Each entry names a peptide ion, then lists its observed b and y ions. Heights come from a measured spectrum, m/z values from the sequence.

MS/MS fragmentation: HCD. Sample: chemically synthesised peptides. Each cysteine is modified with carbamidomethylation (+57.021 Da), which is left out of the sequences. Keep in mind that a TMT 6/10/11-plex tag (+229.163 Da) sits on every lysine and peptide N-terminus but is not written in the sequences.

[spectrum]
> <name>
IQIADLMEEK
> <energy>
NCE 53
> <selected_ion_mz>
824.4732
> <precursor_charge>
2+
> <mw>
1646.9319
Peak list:
343.2543	100 <b1>
376.2757	17 <y1>
471.3128	61 <b2>
505.3183	5 <y2>
584.3969	7 <b3>
634.3609	2 <y3>
655.4340	4 <b4>
765.4014	1 <y4>
770.4610	15 <b5>

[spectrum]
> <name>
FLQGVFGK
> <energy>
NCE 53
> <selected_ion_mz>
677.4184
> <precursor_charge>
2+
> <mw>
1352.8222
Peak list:
376.2757	12 <y1>
377.2386	100 <b1>
433.2972	21 <y2>
490.3227	28 <b2>
580.3656	13 <y3>
618.3813	22 <b3>
675.4027	18 <b4>
679.4340	2 <y4>
736.4555	4 <y5>
774.4711	2 <b5>

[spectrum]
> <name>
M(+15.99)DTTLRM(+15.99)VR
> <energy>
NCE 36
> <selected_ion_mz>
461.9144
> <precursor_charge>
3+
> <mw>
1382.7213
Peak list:
175.1190	100 <y1>
274.1874	22 <y2>
289.1656	4 <y4(2+)>
345.7076	19 <y5(2+)>
377.2056	11 <b1>
396.2314	56 <y6(2+)>
421.2228	22 <y3>
446.7553	96 <y7(2+)>
482.2602	19 <b6(2+)>
492.2325	37 <b2>
504.2688	30 <y8(2+)>
593.2802	11 <b3>
694.3279	11 <b4>

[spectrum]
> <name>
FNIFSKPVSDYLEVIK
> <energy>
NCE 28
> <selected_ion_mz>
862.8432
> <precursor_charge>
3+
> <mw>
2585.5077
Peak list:
376.2757	30 <y1>
377.2386	12 <b1>
489.3598	22 <y2>
491.2816	4 <b2>
588.4282	19 <y3>
598.3656	56 <b6(2+)>
604.3656	6 <b3>
696.4262	27 <b8(2+)>
717.4708	17 <y4>
739.9422	11 <b9(2+)>
751.4340	3 <b4>
797.4557	100 <b10(2+)>
830.5549	12 <y5>
875.0317	6 <y11(2+)>
878.9874	25 <b11(2+)>
918.5478	6 <y12(2+)>
935.5294	27 <b12(2+)>
992.0820	15 <y13(2+)>
993.6182	33 <y6>
1000.0507	26 <b13(2+)>
1049.5848	21 <b14(2+)>
1105.6455	10 <y15(2+)>
1106.1270	20 <b15(2+)>
1108.6451	5 <y7>
1195.7240	6 <b6>
1391.7983	12 <y10>

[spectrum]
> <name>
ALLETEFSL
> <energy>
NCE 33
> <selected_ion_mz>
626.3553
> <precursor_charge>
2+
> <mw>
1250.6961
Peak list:
132.1019	10 <y1>
219.1339	42 <y2>
301.2073	3 <b1>
366.2024	5 <y3>
414.2914	11 <b2>
527.3754	20 <b3>
656.4180	36 <b4>
757.4657	27 <b5>
886.5083	100 <b6>
1033.5768	19 <b7>
1120.6088	3 <b8>

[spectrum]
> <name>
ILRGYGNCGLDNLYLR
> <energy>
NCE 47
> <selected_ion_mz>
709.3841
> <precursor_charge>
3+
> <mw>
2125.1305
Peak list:
175.1190	100 <y1>
288.2030	17 <y2>
306.7234	9 <b3(2+)>
335.2341	2 <b4(2+)>
343.2543	51 <b1>
416.7657	1 <b5(2+)>
445.2765	7 <b6(2+)>
451.2664	14 <y3>
456.3383	22 <b2>
502.2979	10 <b7(2+)>
564.3504	7 <y4>
582.3133	8 <b8(2+)>
610.8240	22 <b9(2+)>
612.4395	2 <b3>
667.3660	6 <b10(2+)>
669.4609	1 <b4>
678.3933	34 <y5>
724.8795	34 <b11(2+)>
781.9010	13 <b12(2+)>
793.4203	10 <y6>
889.5457	1 <b6>
906.5043	2 <y7>
963.5258	7 <y8>
1003.5886	2 <b7>
1123.5564	1 <y9>
1294.6208	5 <y11>
1448.7517	2 <b11>

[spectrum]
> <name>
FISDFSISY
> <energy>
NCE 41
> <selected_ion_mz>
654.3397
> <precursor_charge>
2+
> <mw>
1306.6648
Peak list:
182.0812	30 <y1>
269.1132	15 <y2>
377.2386	24 <b1>
490.3227	19 <b2>
577.3547	17 <b3>
692.3817	100 <b4>
839.4501	27 <b5>
926.4821	22 <b6>

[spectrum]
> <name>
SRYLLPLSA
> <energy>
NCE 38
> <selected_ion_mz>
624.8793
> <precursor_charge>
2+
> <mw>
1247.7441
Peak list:
177.0870	26 <y2>
290.1711	3 <y3>
317.2022	1 <b1>
375.2290	17 <b4(2+)>
387.2238	22 <y4>
431.7710	44 <b5(2+)>
473.3033	5 <b2>
480.2974	100 <b6(2+)>
500.3079	2 <y5>
536.8395	49 <b7(2+)>
580.3555	24 <b8(2+)>
636.3667	3 <b3>
749.4507	12 <b4>
862.5348	29 <b5>
959.5876	2 <b6>
1072.6716	5 <b7>

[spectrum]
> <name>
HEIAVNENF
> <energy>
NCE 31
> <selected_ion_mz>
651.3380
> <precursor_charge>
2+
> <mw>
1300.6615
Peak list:
166.0863	7 <y1>
280.1292	13 <y2>
340.7001	43 <b4(2+)>
367.2291	10 <b1>
390.2343	16 <b5(2+)>
447.2558	31 <b6(2+)>
496.2717	27 <b2>
511.7770	31 <b7(2+)>
523.2147	2 <y4>
568.7985	3 <b8(2+)>
609.3558	47 <b3>
680.3929	100 <b4>
779.4613	91 <b5>
893.5042	37 <b6>
1022.5468	29 <b7>
1136.5897	5 <b8>

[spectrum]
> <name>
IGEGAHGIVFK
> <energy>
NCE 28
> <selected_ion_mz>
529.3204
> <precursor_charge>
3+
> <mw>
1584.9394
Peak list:
376.2757	3 <y1>
397.7216	11 <b6(2+)>
426.2323	23 <b7(2+)>
465.2921	3 <y6(2+)>
482.7743	16 <b8(2+)>
523.3442	12 <y2>
529.3184	100 <b3>
532.3085	10 <b9(2+)>
586.3398	1 <b4>
605.8427	1 <b10(2+)>
622.4125	12 <y3>
657.3769	7 <b5>
735.4966	3 <y4>
792.5181	7 <y5>

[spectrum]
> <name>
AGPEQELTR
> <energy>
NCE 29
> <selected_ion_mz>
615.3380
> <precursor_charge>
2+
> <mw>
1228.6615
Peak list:
175.1190	69 <y1>
276.1666	5 <y2>
301.2073	64 <b1>
358.2288	30 <b2>
389.2507	53 <y3>
584.3242	85 <b4>
646.3519	52 <y5>
712.3827	27 <b5>
841.4253	100 <b6>
872.4472	30 <y7>
929.4687	77 <y8>
954.5094	50 <b7>
1055.5570	56 <b8>

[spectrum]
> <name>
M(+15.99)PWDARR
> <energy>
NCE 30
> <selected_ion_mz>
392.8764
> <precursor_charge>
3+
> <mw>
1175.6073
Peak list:
175.1190	10 <y1>
201.6322	100 <y3(2+)>
259.1457	1 <y4(2+)>
377.2056	4 <b1>
400.7117	7 <y6(2+)>
402.2572	1 <y3>
517.2841	2 <y4>
775.3646	3 <b4>

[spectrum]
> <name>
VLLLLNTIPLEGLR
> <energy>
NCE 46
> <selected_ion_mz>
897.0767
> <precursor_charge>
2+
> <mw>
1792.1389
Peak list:
175.1190	40 <y1>
288.2030	5 <y2>
329.2386	100 <b1>
345.2245	37 <y3>
442.3227	83 <b2>
474.2671	5 <y4>
555.4067	61 <b3>
587.3511	2 <y5>
668.4908	36 <b4>
684.4039	21 <y6>
781.5749	12 <b5>
797.4880	6 <y7>
895.6178	6 <b6>
898.5356	3 <y8>
996.6655	1 <b7>
1012.5786	4 <y9>
1125.6626	5 <y10>
1238.7467	4 <y11>
1351.8308	3 <y12>
1464.9148	3 <y13>

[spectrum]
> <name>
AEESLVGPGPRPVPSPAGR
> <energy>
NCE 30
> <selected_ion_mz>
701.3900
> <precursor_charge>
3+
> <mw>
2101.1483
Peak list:
175.1190	55 <y1>
232.1404	5 <y2>
301.2073	30 <b1>
400.2303	12 <y4>
430.2499	32 <b2>
517.2987	10 <y10(2+)>
559.2925	32 <b3>
584.3151	40 <y6>
594.3358	22 <y12(2+)>
622.8466	22 <y13(2+)>
646.3245	32 <b4>
661.8669	67 <b11(2+)>
683.3835	12 <y7>
728.9228	10 <y15(2+)>
759.4086	73 <b5>
759.9275	40 <b13(2+)>
772.4388	52 <y16(2+)>
780.4363	83 <y8>
836.9601	62 <y17(2+)>
851.9699	95 <b15(2+)>
858.4770	77 <b6>
901.4814	58 <y18(2+)>
915.4985	65 <b7>
936.0148	50 <b17(2+)>
936.5374	45 <y9>
964.5256	100 <b18(2+)>
1069.5728	15 <b9>